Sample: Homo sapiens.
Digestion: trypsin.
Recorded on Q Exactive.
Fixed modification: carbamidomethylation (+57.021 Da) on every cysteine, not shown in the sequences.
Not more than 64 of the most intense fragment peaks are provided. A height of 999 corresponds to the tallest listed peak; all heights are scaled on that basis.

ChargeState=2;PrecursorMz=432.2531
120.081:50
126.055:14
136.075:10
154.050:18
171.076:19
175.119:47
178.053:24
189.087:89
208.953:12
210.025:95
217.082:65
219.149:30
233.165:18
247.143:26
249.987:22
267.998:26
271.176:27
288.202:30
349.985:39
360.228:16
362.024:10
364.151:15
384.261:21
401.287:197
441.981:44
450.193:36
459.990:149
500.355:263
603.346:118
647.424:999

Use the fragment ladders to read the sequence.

The 2+ precursor at m/z 432.2531 corresponds to a neutral mass of 862.492 Da.

The y ladder begins at 19.018 (water plus a proton) and is read from the C-terminus:
y1 175.119: +156.101 = R
y2 288.202: +113.083 = L/I
y3 401.287: +113.085 = L/I
y4 500.355: +99.068 = V
y5 647.424: +147.069 = F
Beyond the last y ion, up to the whole peptide (MH+): 216.07 = a gap that could be D + T, or E + S

b ladder from the N-terminus, baseline proton = 1.007:
b2 217.082: +216.075 = a gap that could be D + T, or E + S
b3 364.151: +147.069 = F

What the steps support is [216.075]FVLLR; they leave the rest open. Read L as L or I.

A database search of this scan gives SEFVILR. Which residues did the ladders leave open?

- SE: calculated 216.075, observed 216.075
The whole peptide comes to 862.491 Da, against 862.492 measured.

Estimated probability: 99%
Marked peaks: y1 (175.12) | y2 (288.20) | y3 (401.29) | y4 (500.36) | y5 (647.42) | b2 (217.08) | b3 (364.15) | y2-NH3 (271.18) | y3-NH3 (384.26) | a2 (189.09) | internal-FV-CO (219.15) | internal-FV (247.14) | internal-FVI (360.23) | immonium F (120.08)